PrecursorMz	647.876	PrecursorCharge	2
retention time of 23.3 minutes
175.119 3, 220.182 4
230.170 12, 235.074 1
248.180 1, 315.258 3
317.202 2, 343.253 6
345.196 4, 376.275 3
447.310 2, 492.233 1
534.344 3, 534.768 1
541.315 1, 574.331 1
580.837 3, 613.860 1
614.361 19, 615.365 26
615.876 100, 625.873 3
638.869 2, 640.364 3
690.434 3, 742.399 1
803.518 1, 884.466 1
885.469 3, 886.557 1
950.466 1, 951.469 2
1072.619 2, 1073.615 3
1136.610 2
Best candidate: [+229.1629]-DM[+15.9949]LGVSAK[+229.1629] [90%]
Modifications: a TMT 6/10/11-plex tag on the N-terminus, oxidation on M2 and a TMT 6/10/11-plex tag on K8; Theoretical neutral mass: 1293.7368 Da; Explained intensity: 60%; Backbone bonds with an ion: 6 of 7; Neutral mass: 1293.737 Da; Residues the ladder does not order: G4-V5
Assignments: y1 376.275, y2 447.310, y3 534.344, y5 690.434, y6 803.518, b1 345.196, b2 492.233, y7-64 886.557, b3-64 541.315, a1 317.202, prec-64^2 615.876, prec-18^2 638.869, intact tag 230.170

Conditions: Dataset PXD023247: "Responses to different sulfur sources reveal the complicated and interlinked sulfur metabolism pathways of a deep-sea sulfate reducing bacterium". The specimen is from Oceanidesulfovibrio marinus. A sulfate-reducing bacterium isolated from deep-sea cold seep sediment was grown in sulfate-reducing medium with different added sulfur sources (sulfate, thiosulfate, sulfite, sulfide) or incubated in situ at a cold seep versus the laboratory, and its proteome was compared by TMT-labelled quantitative proteomics. The runs are high-pH reverse-phase fractions of a pooled TMT-labelled peptide mixture. Sample conditions: run type: fraction series; strain: CS1; material: cells. Proteins were subjected to digestion with trypsin. Peptides were fragmented with HCD and the spectra were recorded on Q Exactive Plus.